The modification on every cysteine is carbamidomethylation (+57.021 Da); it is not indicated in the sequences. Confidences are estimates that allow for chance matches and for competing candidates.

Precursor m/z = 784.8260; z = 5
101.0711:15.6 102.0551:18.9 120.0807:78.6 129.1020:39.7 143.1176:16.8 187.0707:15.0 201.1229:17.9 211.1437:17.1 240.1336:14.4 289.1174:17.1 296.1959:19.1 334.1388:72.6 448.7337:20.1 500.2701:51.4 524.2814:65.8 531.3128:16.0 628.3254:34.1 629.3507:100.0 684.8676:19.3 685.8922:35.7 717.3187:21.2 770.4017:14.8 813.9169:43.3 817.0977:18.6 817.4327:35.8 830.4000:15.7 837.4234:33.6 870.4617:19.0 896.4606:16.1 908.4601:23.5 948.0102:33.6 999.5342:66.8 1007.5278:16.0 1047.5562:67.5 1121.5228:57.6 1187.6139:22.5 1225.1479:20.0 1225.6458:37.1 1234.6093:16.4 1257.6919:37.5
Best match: AGPHKEIYPYVIQELRPTLNELGISTPEELGLDKV selected as M+1
Certainty: tentative, 55%
Observed mass: 3919.094 Da (M+1 peak)
Peaks accounted for:
y9+	999.5342
y9++	500.2701
b21++ isotope	1225.6458
b21+++ isotope	817.4327
b11++	628.3254
b16++	948.0102
y11+	1187.6139
b8++	448.7337
b21++	1225.1479
b12++	684.8676
imm(E)	102.0551
b21+++	817.0977
b8+	896.4606
y5+	531.3128
a2+	101.0711

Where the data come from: The sample derives from Homo sapiens. Fragmentation type: HCD.